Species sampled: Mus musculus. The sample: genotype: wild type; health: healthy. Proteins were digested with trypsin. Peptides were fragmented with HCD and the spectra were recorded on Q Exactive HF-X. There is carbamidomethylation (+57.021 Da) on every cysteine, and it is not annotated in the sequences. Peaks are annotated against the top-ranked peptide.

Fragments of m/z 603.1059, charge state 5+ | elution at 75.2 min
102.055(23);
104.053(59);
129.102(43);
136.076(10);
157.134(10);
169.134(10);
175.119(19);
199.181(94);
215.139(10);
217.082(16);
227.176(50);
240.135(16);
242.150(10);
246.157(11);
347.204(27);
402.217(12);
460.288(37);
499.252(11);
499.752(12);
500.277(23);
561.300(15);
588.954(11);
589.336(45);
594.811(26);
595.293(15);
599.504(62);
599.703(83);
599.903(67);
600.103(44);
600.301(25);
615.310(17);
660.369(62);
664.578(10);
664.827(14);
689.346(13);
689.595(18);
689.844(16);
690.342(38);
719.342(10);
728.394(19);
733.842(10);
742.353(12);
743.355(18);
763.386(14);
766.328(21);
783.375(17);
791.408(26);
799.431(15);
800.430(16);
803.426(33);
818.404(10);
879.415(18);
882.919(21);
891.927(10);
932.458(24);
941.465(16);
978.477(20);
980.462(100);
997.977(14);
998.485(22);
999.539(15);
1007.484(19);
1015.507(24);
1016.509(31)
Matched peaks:
175.12,y1
561.30,y4
690.34,y5
803.43,y6
402.22,y6^2+
999.54,y8
500.28,y8^2+
664.83,b10^2+
891.93,b14^2+
941.47,b15^2+
240.14,b2-H2O
818.40,b13-H2O^2+
882.92,b14-H2O^2+
932.46,b15-H2O^2+
997.98,b16-H2O^2+
102.06,a1
599.50,precursor-H2O^5+
599.70,precursor-NH3^5+
104.05,immonium M
136.08,immonium Y
599.90,precursor-NH3^5+ M+1
600.10,precursor-NH3^5+ M+2
600.30,precursor-NH3^5+ M+3
998.49,b16-H2O^2+ M+1
First choice: EKVWAHYEERPVEEVMPVLEEKER, probability 0.90
Formula: C134H207N35O42S
Calculated mass: 3010.4859 Da
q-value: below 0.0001
Protein match: Staphylococcal nuclease domain-containing protein 1 (Snd1, Q78PY7)
Protein positions: 655-678
Neutral mass: 3010.493 Da
Order not fixed by the main ion series: E1-R10, P11-E14, P17-V18, E21-E23